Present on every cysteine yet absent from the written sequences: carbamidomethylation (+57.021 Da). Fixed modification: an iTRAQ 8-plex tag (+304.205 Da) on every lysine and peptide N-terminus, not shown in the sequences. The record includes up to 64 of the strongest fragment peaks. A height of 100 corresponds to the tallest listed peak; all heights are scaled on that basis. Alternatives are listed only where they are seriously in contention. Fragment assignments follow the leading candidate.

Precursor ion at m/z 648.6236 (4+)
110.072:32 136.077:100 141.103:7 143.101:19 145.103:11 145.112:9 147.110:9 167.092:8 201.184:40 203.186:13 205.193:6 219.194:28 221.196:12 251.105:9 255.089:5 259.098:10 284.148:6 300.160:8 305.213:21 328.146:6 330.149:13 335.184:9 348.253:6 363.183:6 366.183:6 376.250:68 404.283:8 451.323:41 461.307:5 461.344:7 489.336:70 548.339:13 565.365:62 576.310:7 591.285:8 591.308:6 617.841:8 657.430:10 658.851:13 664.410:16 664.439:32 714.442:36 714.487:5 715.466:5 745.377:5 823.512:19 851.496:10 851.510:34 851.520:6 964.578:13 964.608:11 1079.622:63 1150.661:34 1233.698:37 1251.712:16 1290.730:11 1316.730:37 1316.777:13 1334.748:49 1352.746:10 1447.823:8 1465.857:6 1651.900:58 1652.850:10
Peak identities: [(451.323, "y1"), (565.365, "y2"), (664.439, "y3"), (376.250, "b1"), (489.336, "b2"), (657.430, "b4"), (714.442, "b5"), (851.510, "b6"), (964.578, "b7"), (1079.622, "b8"), (1150.661, "b9"), (1251.712, "b10"), (1352.746, "b11"), (1465.857, "b12"), (1651.900, "b14"), (548.339, "y2-NH3"), (1233.698, "b10-H2O"), (1334.748, "b11-H2O"), (1447.823, "b12-H2O"), (348.253, "a1"), (461.344, "a2"), (823.512, "a6"), (300.160, "internal-LDA"), (363.183, "internal-PAGH"), (110.072, "H immonium"), (136.077, "Y immonium"), (305.213, "tag ion")]
Best hit: ALPAGHLDATTLADYLVNK
Certainty: 0.99
Molecular formula: C103[13C]14H191N29[15N]2O34
Error: +2.8 ppm
Backbone bonds with an ion: 15 of 18
Neutral mass: 2590.465 Da
Order not shown by the fragments: P3-A4, A13-D14, Y15-L16

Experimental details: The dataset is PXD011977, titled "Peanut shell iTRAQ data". This one is from Arachis hypogaea. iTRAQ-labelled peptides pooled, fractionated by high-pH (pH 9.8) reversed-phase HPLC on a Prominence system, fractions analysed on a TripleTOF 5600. Experimental condition: run type: fraction series; material: shell; extract: high-pH reversed-phase peptide fraction; itraq channels: mixed treatment conditions. Digest: trypsin. Measurements were performed with TripleTOF 5600 as the instrument.